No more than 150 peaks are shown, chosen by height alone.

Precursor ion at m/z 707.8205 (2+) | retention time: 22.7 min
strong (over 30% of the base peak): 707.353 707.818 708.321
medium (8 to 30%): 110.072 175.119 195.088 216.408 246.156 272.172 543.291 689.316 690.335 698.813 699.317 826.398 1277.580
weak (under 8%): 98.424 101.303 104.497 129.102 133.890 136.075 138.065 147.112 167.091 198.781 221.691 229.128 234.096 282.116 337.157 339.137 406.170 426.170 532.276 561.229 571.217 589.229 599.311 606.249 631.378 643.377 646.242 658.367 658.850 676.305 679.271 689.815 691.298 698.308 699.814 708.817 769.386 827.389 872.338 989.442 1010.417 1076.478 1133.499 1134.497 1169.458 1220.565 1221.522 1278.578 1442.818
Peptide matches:
1. HGSGSYGPEPAEAR: 0.99
Modifications: none | Calculated monoisotopic mass: 1413.6273 Da | Explained intensity: 42% | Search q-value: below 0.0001 | Organism: Mus musculus
What each peak is: {"110.072": "Imm-H", "136.075": "Imm-Y", "167.091": "a_2", "175.119": "y_1", "195.088": "b_2", "229.128": "y_2-NH3", "246.156": "y_2", "282.116": "b_3", "339.137": "b_4", "426.170": "b_5", "543.291": "y_5", "571.217": "b_6-H2O", "589.229": "b_6", "698.813": "prec-H2O++", "699.317": "prec-H2O++ M+1", "699.814": "prec-H2O++ M+2", "707.818": "prec++", "769.386": "y_7", "826.398": "y_8", "872.338": "b_9", "1133.499": "y_11", "1134.497": "y_11 M+1", "1220.565": "y_12", "1277.580": "y_13", "1278.578": "y_13 M+1"}

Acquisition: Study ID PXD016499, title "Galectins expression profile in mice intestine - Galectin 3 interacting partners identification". The sample material stems from Mus musculus. Protein digestion was performed with trypsin. Fragmented by HCD.